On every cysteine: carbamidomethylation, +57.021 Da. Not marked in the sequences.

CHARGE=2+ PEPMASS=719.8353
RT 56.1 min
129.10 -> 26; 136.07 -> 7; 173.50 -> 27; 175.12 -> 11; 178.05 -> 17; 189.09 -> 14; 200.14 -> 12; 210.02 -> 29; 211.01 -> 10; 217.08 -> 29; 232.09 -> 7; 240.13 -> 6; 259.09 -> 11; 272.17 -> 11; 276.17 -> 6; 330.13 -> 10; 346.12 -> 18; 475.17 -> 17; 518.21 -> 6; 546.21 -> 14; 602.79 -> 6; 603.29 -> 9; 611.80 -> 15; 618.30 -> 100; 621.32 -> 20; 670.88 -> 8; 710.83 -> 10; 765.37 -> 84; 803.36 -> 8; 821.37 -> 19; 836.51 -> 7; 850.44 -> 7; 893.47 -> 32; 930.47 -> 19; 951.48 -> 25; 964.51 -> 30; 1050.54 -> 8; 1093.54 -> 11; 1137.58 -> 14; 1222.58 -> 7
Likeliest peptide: SEEEAKFPTMNR
Probability: 99%
PTMs: none; Calculated monoisotopic mass: 1437.6558 Da; Share of listed intensity explained: 65%; Cleavages seen: 7 of 11; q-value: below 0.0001; Species: Mus musculus; Residues the ladder does not order: S1-E2, P8-N11
What each peak is: y1 at 175.12, y5 at 618.30, y6 at 765.37, y7 at 893.47, y8 at 964.51, y9 at 1093.54, y10 at 1222.58, y10^2 at 611.80, b2 at 217.08, b3 at 346.12, b4 at 475.17, b5 at 546.21, b7 at 821.37, y10-H2O^2 at 602.79, y10-NH3^2 at 603.29, b7-H2O at 803.36, a2 at 189.09, a5 at 518.21, precursor-H2O^2 at 710.83, int. AK at 200.14, int. EE at 259.09, int. EEA at 330.13

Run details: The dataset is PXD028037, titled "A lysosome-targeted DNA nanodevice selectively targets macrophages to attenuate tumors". The sample analysed here came from Mus musculus. Digestion of the proteins employed trypsin. Spectra from Orbitrap Fusion Lumos, fragmentation method HCD.